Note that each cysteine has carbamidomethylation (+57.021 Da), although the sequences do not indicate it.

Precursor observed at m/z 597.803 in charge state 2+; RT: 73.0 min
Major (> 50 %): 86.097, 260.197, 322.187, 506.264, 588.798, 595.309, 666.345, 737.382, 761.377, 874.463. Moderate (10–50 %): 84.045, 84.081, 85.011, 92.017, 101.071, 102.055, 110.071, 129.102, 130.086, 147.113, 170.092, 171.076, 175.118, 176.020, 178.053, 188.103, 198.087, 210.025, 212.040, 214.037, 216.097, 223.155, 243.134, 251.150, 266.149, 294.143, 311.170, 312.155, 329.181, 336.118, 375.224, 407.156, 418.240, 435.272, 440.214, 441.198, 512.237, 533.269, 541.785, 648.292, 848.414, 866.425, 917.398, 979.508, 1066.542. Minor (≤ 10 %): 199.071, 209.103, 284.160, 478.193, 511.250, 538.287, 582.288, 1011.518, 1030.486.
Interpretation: QSLEAAGYDLK (very strong, 99%)
Modified residues: none
Elemental formula: C52H83N13O19
Intensity explained: 61%
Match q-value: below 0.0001
Protein's organism: Pseudomonas aeruginosa
Annotation:
mz,ion
86.097,L/I immonium
588.798,precursor-18^2
737.382,y7
666.345,y6
260.197,y2
595.309,y5
866.425,y8
917.398,b9-18
147.113,y1
979.508,y9
198.087,b2-18
243.134,LE internal
216.097,b2
441.198,b4-17
102.055,E immonium
129.102,y1-18
84.045,E-18 immonium
312.155,b3-17
101.071,a1
375.224,y3
188.103,a2
130.086,y1-17
848.414,y8-18
440.214,b4-18
1066.542,y10
311.170,b3-18
336.118,GYD internal
84.081,K-17 immonium
329.181,b3
512.237,b5-17
407.156,AGYD internal
1030.486,b10-18
538.287,y4
511.250,b5-18
199.071,b2-17
582.288,b6-18
Further peaks fit a co-eluting peptide: LAHILDDSGVR [z=2] - y1 175.118, b3 322.187, y4 418.240, b4 435.272, y5 533.269, y6 648.292, y7 761.377, y8 874.463, y9 1011.518

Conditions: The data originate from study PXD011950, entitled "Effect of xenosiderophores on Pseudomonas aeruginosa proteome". Species: Pseudomonas aeruginosa PAO1. Conditions of this sample: strain: PAO1; material: cell lysate; medium: iron-starvation medium. Digestion was done with trypsin. Data acquired on Q Exactive.